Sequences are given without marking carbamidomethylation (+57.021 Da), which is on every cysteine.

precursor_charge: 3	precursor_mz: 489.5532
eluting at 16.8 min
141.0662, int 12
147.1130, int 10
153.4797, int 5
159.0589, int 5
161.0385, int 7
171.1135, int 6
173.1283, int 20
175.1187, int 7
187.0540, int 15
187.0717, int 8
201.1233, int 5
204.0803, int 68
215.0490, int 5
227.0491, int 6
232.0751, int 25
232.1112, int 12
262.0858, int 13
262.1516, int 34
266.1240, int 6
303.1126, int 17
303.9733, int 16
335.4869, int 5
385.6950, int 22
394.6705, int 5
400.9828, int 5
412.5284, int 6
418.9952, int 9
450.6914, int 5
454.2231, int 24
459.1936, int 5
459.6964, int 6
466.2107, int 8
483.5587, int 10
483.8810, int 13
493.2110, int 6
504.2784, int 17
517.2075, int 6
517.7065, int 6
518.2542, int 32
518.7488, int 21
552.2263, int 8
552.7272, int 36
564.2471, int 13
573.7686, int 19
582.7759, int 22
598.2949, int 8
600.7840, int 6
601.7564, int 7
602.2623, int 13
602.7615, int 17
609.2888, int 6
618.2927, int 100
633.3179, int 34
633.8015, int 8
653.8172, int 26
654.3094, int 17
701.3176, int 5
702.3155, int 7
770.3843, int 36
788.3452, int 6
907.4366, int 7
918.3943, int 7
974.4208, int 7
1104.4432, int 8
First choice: CAAEGAHHELESR
Confidence in the match: 0.99
Alternatives: none found
Modifications: only the fixed ones | Elemental formula: C58H91N21O22S | Mass error: +0.6 ppm | Cleavages seen: 10 of 12 | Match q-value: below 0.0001 | Species: Bos taurus | Order not fixed by the main ion series: G5-A6, L10-E11
Peak annotations: y11²⁺ (618.2927), a2 (204.0803), y6 (770.3843), y5 (633.3179), y2 (262.1516), y9²⁺ (518.2542), y12²⁺ (653.8172), b2 (232.0751), y7²⁺ (454.2231), y6²⁺ (385.6950), y10²⁺ (582.7759), y10-H2O²⁺ (573.7686), b3 (303.1126), y4 (504.2784), prec-NH3³⁺ (483.8810), prec-H2O³⁺ (483.5587), EG internal (187.0717), y7 (907.4366), y1 (175.1187), y11-H2O²⁺ (609.2888), y11³⁺ (412.5284), GAH internal (266.1240)

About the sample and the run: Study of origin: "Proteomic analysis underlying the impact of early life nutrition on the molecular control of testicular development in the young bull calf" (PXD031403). Organism: Bos taurus. Sample conditions: material: testes parenchyma. Proteins were digested with trypsin. Mass spectrometer: Q Exactive. Fragmentation method: HCD.